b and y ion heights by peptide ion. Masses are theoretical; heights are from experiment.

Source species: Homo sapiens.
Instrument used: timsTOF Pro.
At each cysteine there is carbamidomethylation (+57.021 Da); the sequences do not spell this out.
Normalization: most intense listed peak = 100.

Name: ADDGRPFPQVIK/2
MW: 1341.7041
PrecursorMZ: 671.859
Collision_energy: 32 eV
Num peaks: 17
260.197 42 y2
302.098 81 b3
359.120 14 b4
359.265 32 y3
487.324 29 y4
515.221 43 b5
584.377 100 y5
612.274 29 b6
731.445 38 y6
759.342 88 b7
828.498 47 y7
856.395 24 b8
984.453 91 b9
1041.620 14 y9
1083.522 28 b10
1156.647 23 y10
1196.606 23 b11

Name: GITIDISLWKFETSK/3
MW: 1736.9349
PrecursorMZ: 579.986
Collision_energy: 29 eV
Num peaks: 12
272.160 72 b3
464.235 71 y4
611.304 100 y5
619.843 94 y10 2+
677.356 56 y11 2+
733.898 61 y12 2+
739.398 62 y6
784.422 60 y13 2+
925.478 57 y7
1125.594 26 y9
1238.678 34 y10
1353.705 37 y11

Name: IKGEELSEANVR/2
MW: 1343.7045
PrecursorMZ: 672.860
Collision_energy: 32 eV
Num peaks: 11
242.186 67 b2
459.267 69 y4
557.293 50 b5
588.310 41 y5
670.377 100 b6
675.342 48 y6
788.426 24 y7
886.452 8 b8
917.469 38 y8
957.489 39 b9
1103.533 68 y10

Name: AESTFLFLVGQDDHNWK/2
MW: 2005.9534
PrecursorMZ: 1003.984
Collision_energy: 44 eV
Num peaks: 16
389.167 61 b4
447.235 51 y3
536.235 86 b5
584.294 7 y4
649.319 100 b6
699.321 45 y5
796.388 59 b7
814.348 14 y6
909.472 20 b8
942.406 38 y7
999.428 72 y8
1008.540 30 b9
1065.562 42 b10
1098.496 72 y9
1211.580 53 y10
1358.649 34 y11

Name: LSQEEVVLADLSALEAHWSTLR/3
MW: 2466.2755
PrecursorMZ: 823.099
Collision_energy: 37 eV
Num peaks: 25
288.203 40 y2
329.182 42 b3
458.225 21 b4
476.283 39 y4
587.267 39 b5
662.362 58 y5
686.336 57 b6
692.373 54 y12 2+
749.886 51 y13 2+
785.404 83 b7
785.405 42 y14 2+
799.421 52 y6
841.947 100 y15 2+
870.458 28 y7
891.481 45 y16 2+
898.488 37 b8
941.015 62 y17 2+
999.501 24 y8
1005.536 52 y18 2+
1070.058 35 y19 2+
1084.552 5 b10
1112.585 21 y9
1177.603 32 y21 2+
1183.622 22 y10
1498.765 21 y13

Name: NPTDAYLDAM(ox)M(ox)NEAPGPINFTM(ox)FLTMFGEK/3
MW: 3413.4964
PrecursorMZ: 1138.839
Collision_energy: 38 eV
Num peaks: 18
428.178 85 b4
480.245 100 y4
499.215 41 b5
611.286 39 y5
662.278 70 b6
712.333 62 y6
775.362 83 b7
825.417 44 y7
846.412 89 y14 2+
890.389 71 b8
923.449 72 y16 2+
958.968 77 y17 2+
961.426 39 b9
1080.511 58 y19 2+
1367.637 28 y11
1458.652 53 y25 2+
1498.583 42 b13
1569.620 34 b14

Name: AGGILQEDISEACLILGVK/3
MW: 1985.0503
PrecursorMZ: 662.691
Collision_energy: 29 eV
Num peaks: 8
416.287 47 y4
529.371 43 y5
642.455 100 y6
669.357 32 b7
784.384 40 b8
802.486 59 y7
984.500 76 b10
1002.565 41 y9

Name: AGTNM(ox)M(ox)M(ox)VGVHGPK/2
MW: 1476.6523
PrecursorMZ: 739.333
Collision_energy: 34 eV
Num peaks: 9
301.187 43 y3
344.156 100 b4
438.246 42 y4
537.314 64 y5
594.336 44 y6
638.227 22 b6
693.404 30 y7
840.440 10 y8
884.331 19 b8

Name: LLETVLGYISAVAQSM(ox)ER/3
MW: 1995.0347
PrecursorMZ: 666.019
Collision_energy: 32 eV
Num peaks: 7
497.735 77 y9 2+
554.277 47 y10 2+
666.288 100 y5
726.440 52 b7
737.325 51 y6
889.503 63 b8
994.462 67 y9

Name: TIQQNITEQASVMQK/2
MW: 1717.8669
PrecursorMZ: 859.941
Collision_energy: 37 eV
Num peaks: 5
406.212 62 y3
585.299 59 b5
698.383 48 b6
799.431 57 b7
1021.498 100 y9